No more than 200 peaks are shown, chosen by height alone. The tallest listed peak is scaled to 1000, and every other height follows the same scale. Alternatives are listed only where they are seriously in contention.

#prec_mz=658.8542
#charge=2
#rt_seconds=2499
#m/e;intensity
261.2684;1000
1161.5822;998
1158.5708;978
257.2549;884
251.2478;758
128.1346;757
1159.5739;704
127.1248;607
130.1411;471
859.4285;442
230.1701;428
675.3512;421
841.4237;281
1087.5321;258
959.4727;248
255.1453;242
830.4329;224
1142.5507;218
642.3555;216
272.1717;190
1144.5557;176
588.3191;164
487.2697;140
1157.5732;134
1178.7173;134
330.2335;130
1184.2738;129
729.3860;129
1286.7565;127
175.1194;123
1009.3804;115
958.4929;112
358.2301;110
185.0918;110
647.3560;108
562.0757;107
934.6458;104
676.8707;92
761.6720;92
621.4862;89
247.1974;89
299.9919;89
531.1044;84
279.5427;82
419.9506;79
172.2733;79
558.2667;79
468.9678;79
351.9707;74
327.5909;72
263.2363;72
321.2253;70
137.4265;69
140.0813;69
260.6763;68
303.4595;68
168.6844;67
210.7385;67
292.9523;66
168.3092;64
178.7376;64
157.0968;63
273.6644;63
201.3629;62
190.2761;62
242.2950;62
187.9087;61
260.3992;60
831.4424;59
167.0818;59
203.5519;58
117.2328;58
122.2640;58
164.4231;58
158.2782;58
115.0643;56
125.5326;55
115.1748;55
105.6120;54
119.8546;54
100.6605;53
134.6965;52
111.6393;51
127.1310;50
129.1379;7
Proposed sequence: (tmt)-QETSPSVSPR (confidence 0.99)
Modified residues: a TMT 6/10/11-plex tag on the N-terminus | Chemical formula: C52[13C]4H94N15[15N]O20 | Error: +0.3 ppm | Intensity explained: 36% | Cleavages seen: 8 of 9 | Protein: Protein scribble (MGAL_10B085492, A0A8B6F0T3) | Position in protein: 840-849 | Order not fixed by the main ion series: P5-S6
Ion assignments: 175.1194: y1; 272.1717: y2; 642.3555: y6; 729.3860: y7; 830.4329: y8; 959.4727: y9; 358.2301: b1; 487.2697: b2; 588.3191: b3; 675.3512: b4; 859.4285: b6; 958.4929: b7; 255.1453: y2-NH3; 841.4237: b6-H2O; 330.2335: a1; 647.3560: a4; 831.4424: a6; 230.1701: whole tag; 127.1248: reporter; 127.1310: reporter; 128.1346: reporter; 129.1379: reporter; 130.1411: reporter

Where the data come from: The sample was taken from Mytilus galloprovincialis. Recorded for this sample: run type: fraction series; material: gills; mixed conditions: control, solvent control (acetone) and TDCPP 10 µg/L at 7 and 28 days; extract: high pH reversed-phase peptide fraction; fraction: fraction 2. Proteins were digested with trypsin. These spectra were measured on LTQ Orbitrap Elite.